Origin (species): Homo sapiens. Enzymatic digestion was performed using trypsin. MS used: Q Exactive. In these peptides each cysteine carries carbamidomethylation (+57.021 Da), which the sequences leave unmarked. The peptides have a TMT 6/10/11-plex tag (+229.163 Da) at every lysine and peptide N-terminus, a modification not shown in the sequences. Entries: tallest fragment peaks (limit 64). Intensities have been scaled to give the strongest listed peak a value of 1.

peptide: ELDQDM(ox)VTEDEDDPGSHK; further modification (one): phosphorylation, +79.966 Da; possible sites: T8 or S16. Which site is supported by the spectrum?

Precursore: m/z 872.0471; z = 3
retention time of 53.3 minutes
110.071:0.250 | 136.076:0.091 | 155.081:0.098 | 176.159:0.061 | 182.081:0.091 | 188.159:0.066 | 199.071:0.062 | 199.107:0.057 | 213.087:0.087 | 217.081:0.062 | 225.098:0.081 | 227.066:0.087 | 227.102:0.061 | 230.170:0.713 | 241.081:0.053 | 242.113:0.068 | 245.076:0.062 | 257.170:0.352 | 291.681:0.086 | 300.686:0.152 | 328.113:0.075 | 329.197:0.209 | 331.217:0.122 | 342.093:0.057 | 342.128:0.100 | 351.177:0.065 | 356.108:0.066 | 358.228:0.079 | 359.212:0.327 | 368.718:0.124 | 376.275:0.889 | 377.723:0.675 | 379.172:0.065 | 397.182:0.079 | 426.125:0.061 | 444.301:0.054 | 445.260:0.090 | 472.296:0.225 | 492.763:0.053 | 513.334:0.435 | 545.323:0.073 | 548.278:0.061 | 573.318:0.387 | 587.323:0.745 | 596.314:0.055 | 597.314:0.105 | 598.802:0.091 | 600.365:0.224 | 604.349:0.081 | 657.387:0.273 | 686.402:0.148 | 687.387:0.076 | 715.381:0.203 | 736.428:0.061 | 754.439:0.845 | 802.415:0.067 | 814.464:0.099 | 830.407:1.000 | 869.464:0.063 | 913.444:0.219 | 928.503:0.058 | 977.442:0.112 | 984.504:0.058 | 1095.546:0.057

y5(2+) at 377.723, y4 at 657.387 and y5 at 754.439: consistent with T8, not with S16. Modified at T8: ELDQDM(ox)VT(ph)EDEDDPGSHK.

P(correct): 99%
What each peak is: 830.407 (b5) | 376.275 (y1) | 754.439 (y5) | 587.323 (b3) | 230.170 (cleaved tag) | 377.723 (y5(2+)) | 513.334 (y2) | 257.170 (y2(2+)) | 359.212 (b1) | 657.387 (y4) | 110.071 (imm H) | 472.296 (b2) | 600.365 (y3) | 913.444 (b6-64) | 329.197 (y4(2+)) | 715.381 (b4) | 300.686 (y3(2+)) | 368.718 (y5-18(2+)) | 331.217 (a1) | 977.442 (b6) | 155.081 (internal PG) | 213.087 (internal DP) | 227.066 (internal ED-18) | 291.681 (y3-18(2+)) | 225.098 (internal SH) | 687.387 (a4) | 328.113 (internal DDP) | 242.113 (internal PGS) | 802.415 (a5) | 379.172 (internal PGSH) | 869.464 (y6) | 245.076 (internal ED) | 217.081 (internal ED-28) | 736.428 (y5-18) | 444.301 (a2)